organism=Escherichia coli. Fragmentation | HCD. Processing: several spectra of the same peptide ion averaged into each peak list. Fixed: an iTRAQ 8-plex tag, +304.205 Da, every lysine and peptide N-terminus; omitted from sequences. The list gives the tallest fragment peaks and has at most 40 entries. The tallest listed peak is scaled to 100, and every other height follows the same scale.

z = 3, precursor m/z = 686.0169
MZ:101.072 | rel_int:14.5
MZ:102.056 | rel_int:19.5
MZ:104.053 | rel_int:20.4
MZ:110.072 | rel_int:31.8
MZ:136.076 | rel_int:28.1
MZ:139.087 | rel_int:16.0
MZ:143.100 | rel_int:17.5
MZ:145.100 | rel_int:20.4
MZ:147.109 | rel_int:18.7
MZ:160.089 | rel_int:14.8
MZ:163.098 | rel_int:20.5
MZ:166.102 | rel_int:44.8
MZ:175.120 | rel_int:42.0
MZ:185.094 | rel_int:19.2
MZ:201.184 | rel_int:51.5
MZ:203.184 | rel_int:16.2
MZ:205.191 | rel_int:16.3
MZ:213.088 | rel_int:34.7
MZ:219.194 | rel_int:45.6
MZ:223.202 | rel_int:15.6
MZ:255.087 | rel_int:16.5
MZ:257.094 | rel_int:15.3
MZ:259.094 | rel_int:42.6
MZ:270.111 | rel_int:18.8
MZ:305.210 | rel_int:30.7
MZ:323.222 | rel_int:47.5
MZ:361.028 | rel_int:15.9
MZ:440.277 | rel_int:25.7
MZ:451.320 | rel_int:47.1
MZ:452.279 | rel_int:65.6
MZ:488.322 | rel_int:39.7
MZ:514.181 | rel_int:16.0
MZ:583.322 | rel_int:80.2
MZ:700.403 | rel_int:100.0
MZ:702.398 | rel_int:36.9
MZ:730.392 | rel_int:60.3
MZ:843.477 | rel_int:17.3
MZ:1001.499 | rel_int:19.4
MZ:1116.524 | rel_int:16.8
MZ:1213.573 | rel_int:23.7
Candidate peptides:
  FMFLPDGEDPDTLVR, 99%
Modified residues: only the fixed ones
Theoretical neutral mass: 2055.0290 Da
Source protein: DNA primase (dnaG, P0ABS5)
Order not fixed by the main ion series: G7-D9, P10-D11, T12-V14
Peak assignments: y1 = 175.120, y4 = 488.322, y6 = 700.403, y9 = 1001.499, y10 = 1116.524, y11 = 1213.573, b1 = 452.279, b2 = 583.322, b3 = 730.392, b4 = 843.477, a3 = 702.398, int. PD-CO = 185.094, int. PD = 213.088, int. PDG = 270.111, int. PDGED = 514.181, E immonium = 102.056, M immonium = 104.053, cleaved tag = 305.210